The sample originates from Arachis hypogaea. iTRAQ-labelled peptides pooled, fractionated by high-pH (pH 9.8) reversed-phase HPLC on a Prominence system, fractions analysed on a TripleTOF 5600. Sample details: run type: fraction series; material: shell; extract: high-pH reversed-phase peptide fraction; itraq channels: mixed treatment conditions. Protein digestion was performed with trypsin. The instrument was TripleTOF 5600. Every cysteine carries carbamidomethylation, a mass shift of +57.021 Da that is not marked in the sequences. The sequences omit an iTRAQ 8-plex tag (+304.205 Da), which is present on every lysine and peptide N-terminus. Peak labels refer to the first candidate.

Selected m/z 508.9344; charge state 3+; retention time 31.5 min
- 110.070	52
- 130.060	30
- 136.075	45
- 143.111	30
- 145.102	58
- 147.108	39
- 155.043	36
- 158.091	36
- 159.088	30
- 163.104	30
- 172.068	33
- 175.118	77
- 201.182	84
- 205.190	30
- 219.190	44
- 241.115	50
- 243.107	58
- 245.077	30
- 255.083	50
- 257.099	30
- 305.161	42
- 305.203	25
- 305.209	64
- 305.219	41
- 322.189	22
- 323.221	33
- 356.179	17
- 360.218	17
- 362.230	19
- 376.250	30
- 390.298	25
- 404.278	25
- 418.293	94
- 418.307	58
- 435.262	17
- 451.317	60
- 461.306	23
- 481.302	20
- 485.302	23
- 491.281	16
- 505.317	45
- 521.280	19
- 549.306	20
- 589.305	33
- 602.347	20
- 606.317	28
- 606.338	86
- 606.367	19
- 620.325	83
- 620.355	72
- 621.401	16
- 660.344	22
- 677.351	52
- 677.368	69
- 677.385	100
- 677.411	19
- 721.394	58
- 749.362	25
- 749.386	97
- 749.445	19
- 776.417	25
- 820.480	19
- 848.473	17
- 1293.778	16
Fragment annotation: y1 +R = 175.118, y2 +F = 322.189, y3 +L = 435.262, y4 +N = 549.306, y5 +G = 606.338, y6 +A = 677.368, b1 +L = 418.293, b2 +S = 505.317, b3 +D = 620.355, b4 +E = 749.386, b5 +V = 848.473, y1-NH3 = 158.091, y2-NH3 = 305.161, y5-NH3 = 589.305, y6-NH3 = 660.344, b3-H2O = 602.347, a1 = 390.298, a4 = 721.394, internal-AGN = 243.107, intact tag = 305.209
Leading candidate: LSDEVAGNLFR
Confidence: 99%
Mods: only the fixed ones; Precursor mass error: -28.6 ppm; Matched intensity: 39%; Bond coverage: 10 of 10; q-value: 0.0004; Precursor neutral mass: 1523.781 Da